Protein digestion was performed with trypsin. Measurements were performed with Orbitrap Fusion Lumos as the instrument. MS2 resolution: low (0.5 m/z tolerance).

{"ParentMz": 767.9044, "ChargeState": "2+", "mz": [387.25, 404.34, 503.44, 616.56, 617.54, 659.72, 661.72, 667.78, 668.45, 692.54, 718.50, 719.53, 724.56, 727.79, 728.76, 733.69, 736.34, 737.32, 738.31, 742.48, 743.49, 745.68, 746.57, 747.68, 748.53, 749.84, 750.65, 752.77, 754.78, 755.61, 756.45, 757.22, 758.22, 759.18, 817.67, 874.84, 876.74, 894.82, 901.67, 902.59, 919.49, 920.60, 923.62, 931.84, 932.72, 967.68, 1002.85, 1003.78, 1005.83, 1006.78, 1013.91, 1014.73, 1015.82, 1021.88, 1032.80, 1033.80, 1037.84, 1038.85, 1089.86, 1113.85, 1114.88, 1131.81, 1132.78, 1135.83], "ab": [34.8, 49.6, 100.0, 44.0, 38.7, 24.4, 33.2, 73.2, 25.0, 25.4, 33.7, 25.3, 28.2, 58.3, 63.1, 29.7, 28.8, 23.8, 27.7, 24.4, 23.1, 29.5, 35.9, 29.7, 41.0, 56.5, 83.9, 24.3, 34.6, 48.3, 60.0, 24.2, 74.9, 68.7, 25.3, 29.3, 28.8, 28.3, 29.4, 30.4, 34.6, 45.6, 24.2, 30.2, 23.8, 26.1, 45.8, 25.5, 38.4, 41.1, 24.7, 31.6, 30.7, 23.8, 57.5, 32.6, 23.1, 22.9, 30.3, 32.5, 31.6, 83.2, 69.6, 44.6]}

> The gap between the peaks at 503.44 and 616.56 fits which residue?
Peak-to-peak difference 113.12; matches leucine or isoleucine (L/I), residue mass 113.08.

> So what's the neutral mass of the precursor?
In daltons, 1533.794, from (m/z − 1.00728) × 2.

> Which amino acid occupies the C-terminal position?
K, lysine.

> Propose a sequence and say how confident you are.
#1 SIEAEEIFLVQEK (confidence 99%)

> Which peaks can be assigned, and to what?
503.44 = y_4 | 1131.81 = b_10 | 1132.78 = b_10 isotope | 404.34 = y_3 | 616.56 = y_5 | 1005.83 = y_8 | 1014.73 = b_9-H2O | 901.67 = b_8-H2O | 876.74 = y_7 | 724.56 = y_12 2+

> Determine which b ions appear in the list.
b10.

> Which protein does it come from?
Uncharacterized protein (SELMODRAFT_413449, D8RPH8), residues 245 to 257.

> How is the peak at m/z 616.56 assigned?
The annotation at m/z 616.56 is y_5, which stands for the last 5 residues (LVQEK), charge 1+.

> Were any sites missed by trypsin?
Zero missed sites.